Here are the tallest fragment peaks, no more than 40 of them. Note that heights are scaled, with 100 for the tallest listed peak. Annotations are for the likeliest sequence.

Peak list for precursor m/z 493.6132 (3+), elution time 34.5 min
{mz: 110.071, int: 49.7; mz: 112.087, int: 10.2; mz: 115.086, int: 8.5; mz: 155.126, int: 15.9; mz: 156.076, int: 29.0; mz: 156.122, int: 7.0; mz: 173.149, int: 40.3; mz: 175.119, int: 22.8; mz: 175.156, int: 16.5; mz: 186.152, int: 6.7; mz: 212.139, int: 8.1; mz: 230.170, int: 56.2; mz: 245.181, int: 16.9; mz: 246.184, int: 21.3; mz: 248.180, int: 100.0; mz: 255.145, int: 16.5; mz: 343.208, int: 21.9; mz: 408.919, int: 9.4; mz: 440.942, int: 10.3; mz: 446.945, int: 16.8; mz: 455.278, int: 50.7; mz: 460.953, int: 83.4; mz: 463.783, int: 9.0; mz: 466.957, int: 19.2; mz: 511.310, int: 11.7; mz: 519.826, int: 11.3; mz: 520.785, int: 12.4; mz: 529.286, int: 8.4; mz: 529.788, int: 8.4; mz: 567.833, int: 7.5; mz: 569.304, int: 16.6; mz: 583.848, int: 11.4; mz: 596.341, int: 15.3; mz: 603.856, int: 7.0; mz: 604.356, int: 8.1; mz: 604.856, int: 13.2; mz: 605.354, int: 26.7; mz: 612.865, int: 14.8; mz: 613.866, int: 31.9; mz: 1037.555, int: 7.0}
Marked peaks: 112.087 [imm(R-NH3)]; 175.119 [y1]; 230.170 [whole tag]; 255.145 [y2-NH3]; 343.208 [y3]; 455.278 [y6-NH3++]; 460.953 [parent-H3PO4+++]; 463.783 [y6++]; 519.826 [b5-H3PO4++]; 569.304 [y5]
Plausible peptides:
- [TMT6plex]-S[Phospho]RK[TMT6plex]PEAPR 99%
Chemical formula: C55[13C]8H110N17[15N]2O19P
Calculated monoisotopic mass: 1477.8172 Da
Precursor error: +0.4 ppm
Cleavages seen: 4 of 7

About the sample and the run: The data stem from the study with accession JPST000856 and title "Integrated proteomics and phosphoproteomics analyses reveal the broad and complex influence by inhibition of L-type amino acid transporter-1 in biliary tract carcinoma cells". The sample was obtained from Homo sapiens. Conditions of this sample: strain: HuCCT1; material: biliary tract cancer cells; extract: IMAC phosphopeptide enrichment. Proteolysis was carried out with trypsin. The spectra were recorded on Q Exactive.